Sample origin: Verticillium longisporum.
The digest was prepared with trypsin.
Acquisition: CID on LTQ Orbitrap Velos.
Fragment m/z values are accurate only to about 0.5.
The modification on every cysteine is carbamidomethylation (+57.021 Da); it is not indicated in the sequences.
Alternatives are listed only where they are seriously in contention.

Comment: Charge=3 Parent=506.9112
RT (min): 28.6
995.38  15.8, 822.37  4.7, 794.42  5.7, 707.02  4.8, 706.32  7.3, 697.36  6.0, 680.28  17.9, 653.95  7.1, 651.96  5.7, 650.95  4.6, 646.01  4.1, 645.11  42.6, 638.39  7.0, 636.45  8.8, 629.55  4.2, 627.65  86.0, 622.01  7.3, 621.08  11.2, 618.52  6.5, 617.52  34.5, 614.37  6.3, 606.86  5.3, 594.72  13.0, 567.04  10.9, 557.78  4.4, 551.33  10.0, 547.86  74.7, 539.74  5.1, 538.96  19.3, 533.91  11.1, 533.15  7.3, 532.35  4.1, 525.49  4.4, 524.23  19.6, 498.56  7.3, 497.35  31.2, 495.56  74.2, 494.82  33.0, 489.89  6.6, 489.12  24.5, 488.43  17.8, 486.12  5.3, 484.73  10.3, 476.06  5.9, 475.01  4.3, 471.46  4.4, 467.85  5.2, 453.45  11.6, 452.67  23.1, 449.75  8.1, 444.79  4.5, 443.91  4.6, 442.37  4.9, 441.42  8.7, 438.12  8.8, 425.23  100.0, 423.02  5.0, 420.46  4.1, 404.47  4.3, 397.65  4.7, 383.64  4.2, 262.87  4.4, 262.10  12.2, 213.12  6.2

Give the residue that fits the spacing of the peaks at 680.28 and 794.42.
The gap amounts to 114.14; the matching residue is asparagine (N) at residue mass 114.04.

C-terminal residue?
Arginine (R).

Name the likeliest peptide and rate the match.
DPPQLENSNVYSR [secure]

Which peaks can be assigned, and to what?
425.23: y(3) | 547.86: b(10)++ | 489.12: b(9)-H2O++ | 524.23: y(4) | 538.96: b(10)-H2O++ | 680.28: b(6) | 995.38: b(9) | 262.10: y(2) | 484.73: y(8)++ | 551.33: b(5) | 438.12: b(4) | 441.42: b(8)++ | 653.95: y(11)++ | 638.39: y(5) | 794.42: b(7) | 397.65: b(7)++ | 822.37: y(7)-NH3

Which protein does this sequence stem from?
NLP effector protein 10 like (HYQ45_007138, A0A8I3AS55), residues 84 to 96; the same sequence is also encoded elsewhere (other genes: 5).

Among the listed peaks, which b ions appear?
b4, b5, b6, b7, b8, b9 and b10.